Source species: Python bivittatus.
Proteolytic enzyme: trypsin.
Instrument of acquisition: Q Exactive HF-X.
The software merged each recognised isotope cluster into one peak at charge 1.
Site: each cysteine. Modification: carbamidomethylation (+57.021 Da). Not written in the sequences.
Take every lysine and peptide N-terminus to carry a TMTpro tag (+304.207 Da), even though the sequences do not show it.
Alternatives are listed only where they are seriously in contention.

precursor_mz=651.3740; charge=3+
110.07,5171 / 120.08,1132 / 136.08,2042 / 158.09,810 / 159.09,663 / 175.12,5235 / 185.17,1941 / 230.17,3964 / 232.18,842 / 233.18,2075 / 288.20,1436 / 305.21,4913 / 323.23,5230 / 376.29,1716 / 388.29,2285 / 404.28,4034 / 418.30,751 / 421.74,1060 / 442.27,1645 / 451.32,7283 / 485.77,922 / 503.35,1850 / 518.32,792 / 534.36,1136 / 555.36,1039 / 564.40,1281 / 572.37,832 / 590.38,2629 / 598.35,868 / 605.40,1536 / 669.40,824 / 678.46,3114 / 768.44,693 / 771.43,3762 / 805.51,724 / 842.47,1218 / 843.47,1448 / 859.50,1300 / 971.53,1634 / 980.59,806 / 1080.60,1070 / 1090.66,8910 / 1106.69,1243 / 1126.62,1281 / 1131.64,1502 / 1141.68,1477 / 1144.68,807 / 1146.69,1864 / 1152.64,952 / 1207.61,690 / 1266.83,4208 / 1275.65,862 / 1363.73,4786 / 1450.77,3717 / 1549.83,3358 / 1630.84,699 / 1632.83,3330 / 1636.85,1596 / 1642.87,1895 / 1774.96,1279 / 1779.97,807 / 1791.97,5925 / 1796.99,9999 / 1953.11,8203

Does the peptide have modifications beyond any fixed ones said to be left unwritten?
Yes: oxidation on M11.

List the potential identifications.
HITDAQISLAM[+15.9949]K - 0.99

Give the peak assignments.
m/z 451.32: y1+
m/z 110.07: immonium H
m/z 305.21: tag ion
m/z 771.43: b4+
m/z 442.27: b1+
m/z 605.40: y3-CH4SO+
m/z 842.47: b5+
m/z 534.36: y2-CH4SO+
m/z 421.74: b5++
m/z 555.36: b2+
m/z 1152.64: b8-H2O+
m/z 485.77: b6++
m/z 598.35: y2+
m/z 669.40: y3+
m/z 805.51: y5-CH4SO+

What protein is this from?
Alpha-2-macroglobulin-like (LOC103050261, A0A9F5JDR1), residues 822 to 833.

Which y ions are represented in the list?
y1, y2 and y3.